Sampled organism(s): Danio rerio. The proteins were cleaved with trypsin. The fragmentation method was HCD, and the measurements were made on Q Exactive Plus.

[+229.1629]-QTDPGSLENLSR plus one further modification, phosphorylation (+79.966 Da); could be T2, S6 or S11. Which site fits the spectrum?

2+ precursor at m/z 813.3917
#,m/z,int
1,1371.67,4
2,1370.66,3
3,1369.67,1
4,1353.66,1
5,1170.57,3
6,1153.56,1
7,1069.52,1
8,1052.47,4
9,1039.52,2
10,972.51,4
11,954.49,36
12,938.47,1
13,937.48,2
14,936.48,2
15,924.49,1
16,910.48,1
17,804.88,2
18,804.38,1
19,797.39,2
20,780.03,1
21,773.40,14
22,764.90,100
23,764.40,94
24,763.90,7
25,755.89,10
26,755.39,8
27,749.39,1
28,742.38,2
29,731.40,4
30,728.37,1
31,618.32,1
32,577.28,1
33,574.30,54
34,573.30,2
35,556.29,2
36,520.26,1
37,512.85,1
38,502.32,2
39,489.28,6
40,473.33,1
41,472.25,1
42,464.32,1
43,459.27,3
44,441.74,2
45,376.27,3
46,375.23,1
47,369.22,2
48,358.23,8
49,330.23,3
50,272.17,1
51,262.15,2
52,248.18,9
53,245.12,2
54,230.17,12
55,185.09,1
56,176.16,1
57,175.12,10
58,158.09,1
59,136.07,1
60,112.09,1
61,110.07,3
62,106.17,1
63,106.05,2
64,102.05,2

The peptide is [+229.1629]-QTDPGS[+79.9663]LENLSR, with the modification on S6. There is a fit between b2 at 459.27, b3 at 574.30 and y9 at 1052.47 and S6, and none between b2 at 459.27, b3 at 574.30 and y9 at 1052.47 and T2. A fit to y2 at 262.15, y4 at 489.28 and y6 at 731.40 is obtained with S6 and not with S11.

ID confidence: almost certain, 99%
Labelled peaks: E immonium (102.05); R-NH3 immonium (112.09); y1-NH3 (158.09); y1 (175.12); tag ion (230.17); y2-NH3 (245.12); y2 (262.15); a1 (330.23); b1 (358.23); y3 (375.23); b2 (459.27); y4-NH3 (472.25); y4 (489.28); b3-H2O (556.29); b3 (574.30); y5 (618.32); b5 (728.37); y6 (731.40); precursor-H3PO4 2+ (764.40); precursor-H3PO4 2+ 13C (764.90); b6-H3PO4 (797.39); precursor-H2O 2+ (804.38); precursor-NH3 2+ (804.88); b7-H3PO4 (910.48); y9-H3PO4 (954.49); b8-H3PO4 (1039.52); y9 (1052.47); y10-H3PO4 (1069.52); b9-H3PO4 (1153.56); y11-H3PO4 (1170.57)